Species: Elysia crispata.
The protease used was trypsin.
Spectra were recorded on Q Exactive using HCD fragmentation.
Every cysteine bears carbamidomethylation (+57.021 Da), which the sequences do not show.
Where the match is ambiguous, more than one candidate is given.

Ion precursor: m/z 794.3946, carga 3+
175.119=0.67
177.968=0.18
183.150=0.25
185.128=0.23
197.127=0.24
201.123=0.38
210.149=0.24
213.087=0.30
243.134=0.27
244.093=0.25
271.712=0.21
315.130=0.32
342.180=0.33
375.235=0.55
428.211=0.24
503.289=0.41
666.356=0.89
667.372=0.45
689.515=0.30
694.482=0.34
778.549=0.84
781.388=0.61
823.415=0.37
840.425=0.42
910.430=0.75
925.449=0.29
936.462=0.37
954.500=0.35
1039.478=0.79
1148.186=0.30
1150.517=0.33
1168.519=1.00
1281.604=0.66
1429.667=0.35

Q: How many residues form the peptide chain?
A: 20 amino acid residues.

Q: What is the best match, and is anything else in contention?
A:
  AINEALNNLFIEEEDYQSLR, probability 99%

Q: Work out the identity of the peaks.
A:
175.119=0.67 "y1"
177.968=0.18 "n/a"
183.150=0.25 "n/a"
185.128=0.23 "b2"
197.127=0.24 "n/a"
201.123=0.38 "internal-SL"
210.149=0.24 "n/a"
213.087=0.30 "n/a"
243.134=0.27 "internal-IE"
244.093=0.25 "internal-NE"
271.712=0.21 "n/a"
315.130=0.32 "internal-NEA"
342.180=0.33 "internal-LNN"
375.235=0.55 "y3"
428.211=0.24 "b4"
503.289=0.41 "y4"
666.356=0.89 "y5"
667.372=0.45 "n/a"
689.515=0.30 "n/a"
694.482=0.34 "n/a"
778.549=0.84 "n/a"
781.388=0.61 "y6"
823.415=0.37 "n/a"
840.425=0.42 "b8"
910.430=0.75 "y7"
925.449=0.29 "n/a"
936.462=0.37 "b9-NH3"
954.500=0.35 "n/a"
1039.478=0.79 "y8"
1148.186=0.30 "n/a"
1150.517=0.33 "y9-H2O"
1168.519=1.00 "y9"
1281.604=0.66 "y10"
1429.667=0.35 "n/a"

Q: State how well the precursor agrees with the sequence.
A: The theoretical m/z is 794.3922, which gives an error of +3.1 ppm.

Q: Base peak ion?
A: m/z 1168.519 is identified as y9, representing the last 9 residues (EEEDYQSLR), charge 1+.